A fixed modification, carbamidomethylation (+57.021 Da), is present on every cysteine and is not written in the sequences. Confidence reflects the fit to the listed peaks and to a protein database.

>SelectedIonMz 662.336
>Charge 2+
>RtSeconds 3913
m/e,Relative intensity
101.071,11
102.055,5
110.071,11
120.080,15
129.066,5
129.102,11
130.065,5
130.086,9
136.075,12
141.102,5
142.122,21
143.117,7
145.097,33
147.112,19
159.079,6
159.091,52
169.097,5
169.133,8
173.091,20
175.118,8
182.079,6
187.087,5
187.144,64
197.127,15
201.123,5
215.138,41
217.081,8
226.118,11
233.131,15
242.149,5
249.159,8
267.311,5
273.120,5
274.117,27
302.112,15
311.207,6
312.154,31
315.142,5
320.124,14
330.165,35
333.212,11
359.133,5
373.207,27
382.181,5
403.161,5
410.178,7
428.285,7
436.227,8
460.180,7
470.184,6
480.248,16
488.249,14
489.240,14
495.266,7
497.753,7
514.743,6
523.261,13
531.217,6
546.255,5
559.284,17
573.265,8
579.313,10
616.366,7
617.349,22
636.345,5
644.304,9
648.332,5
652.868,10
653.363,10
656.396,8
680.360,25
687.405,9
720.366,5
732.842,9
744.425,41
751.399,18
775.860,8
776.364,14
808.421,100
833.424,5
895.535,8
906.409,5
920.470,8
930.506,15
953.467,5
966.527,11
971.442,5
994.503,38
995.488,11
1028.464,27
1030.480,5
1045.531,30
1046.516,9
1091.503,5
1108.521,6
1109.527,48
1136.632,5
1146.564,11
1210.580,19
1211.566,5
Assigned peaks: 101.071 int(GA-CO), 129.066 int(GA), 129.102 y1-H2O, 130.086 y1-NH3, 145.097 int(AT-CO), 147.112 y1, 159.091 Imm-W, 173.091 int(AT), 187.144 a2, 197.127 b2-H2O, 201.123 int(TV), 215.138 b2, 217.081 int(TD), 274.117 int(DW-CO), 302.112 int(DW), 312.154 b3-H2O, 315.142 int(WGA), 330.165 b3, 333.212 y3, 359.133 int(DWG), 403.161 int(TDW), 460.180 int(TDWG), 480.248 y4, 489.240 y9-NH3^2+, 497.753 y9^2+, 546.255 y10-H2O^2+, 573.265 b5, 579.313 y5, 616.366 y6-CH4SO, 644.304 b6, 680.360 y6, 687.405 y7-CH4SO, 744.425 y8-CH4SO, 751.399 y7, 808.421 y8, 930.506 y9-CH4SO, 994.503 y9, 1045.531 y10-CH4SO, 1091.503 y10-H2O, 1109.527 y10, 1210.580 y11
Plausible peptides: {"ITDWGATVM(+15.99)SVK": "confident, 99%"}
Formula: C58H94N14O19S
Monoisotopic mass: 1322.6540 Da
Intensity explained: 62%
Bond coverage: 10 of 11
Measured neutral mass: 1322.657 Da
Residues whose order the peaks leave open: S10-V11

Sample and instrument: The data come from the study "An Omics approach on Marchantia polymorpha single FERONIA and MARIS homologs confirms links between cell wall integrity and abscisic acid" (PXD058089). Taxonomy: Marchantia polymorpha. Conditions of this sample: run type: fraction series; material: thallus with rhizoids; pooled conditions: Tak-1, Tak-2, Mpfer-1, Mpmri-1; extract: strong cation exchange fractionation; fraction: SCX fraction 6. Digestion of the proteins employed trypsin. Precursors were fragmented using HCD; instrument: Q Exactive Plus.